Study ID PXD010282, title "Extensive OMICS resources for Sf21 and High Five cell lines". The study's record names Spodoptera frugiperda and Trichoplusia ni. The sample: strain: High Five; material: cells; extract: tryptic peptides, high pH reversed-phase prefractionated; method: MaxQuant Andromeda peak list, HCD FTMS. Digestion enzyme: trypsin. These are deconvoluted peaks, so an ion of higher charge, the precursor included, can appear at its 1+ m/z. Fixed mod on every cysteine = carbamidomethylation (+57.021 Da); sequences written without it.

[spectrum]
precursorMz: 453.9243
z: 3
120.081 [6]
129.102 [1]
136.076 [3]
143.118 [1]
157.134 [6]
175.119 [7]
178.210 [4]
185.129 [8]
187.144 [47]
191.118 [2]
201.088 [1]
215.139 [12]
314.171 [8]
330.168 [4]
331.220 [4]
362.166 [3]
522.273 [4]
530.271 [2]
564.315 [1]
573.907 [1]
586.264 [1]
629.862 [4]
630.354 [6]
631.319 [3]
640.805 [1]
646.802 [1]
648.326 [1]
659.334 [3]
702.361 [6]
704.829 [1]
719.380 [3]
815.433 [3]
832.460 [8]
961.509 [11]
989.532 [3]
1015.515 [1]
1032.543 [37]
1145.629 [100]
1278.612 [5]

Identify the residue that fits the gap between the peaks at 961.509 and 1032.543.
The difference is 71.034, which corresponds to alanine (A), residue mass 71.037.

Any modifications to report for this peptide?
No modifications to list.

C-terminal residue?
Arginine (R)

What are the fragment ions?
* 175.119 = y1 +R
* 331.220 = y2 +R
* 719.380 = y6
* 832.460 = y7 +I
* 961.509 = y8 +E
* 1032.543 = y9 +A
* 1145.629 = y10 +L
* 629.862 = y11 2+ +L
* 215.139 = b2 +TL
* 530.271 = y4-NH3
* 631.319 = y5-NH3
* 815.433 = y7-NH3
* 1015.515 = y9-NH3
* 564.315 = y10-H2O 2+
* 187.144 = a2
* 157.134 = internal LA-CO
* 185.129 = internal LA
* 201.088 = internal AE
* 314.171 = internal LAE

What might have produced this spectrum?
TLLAEIATSERR (prob. 99%)

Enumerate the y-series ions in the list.
y1, y2, y6, y7, y8, y9, y10 and y11.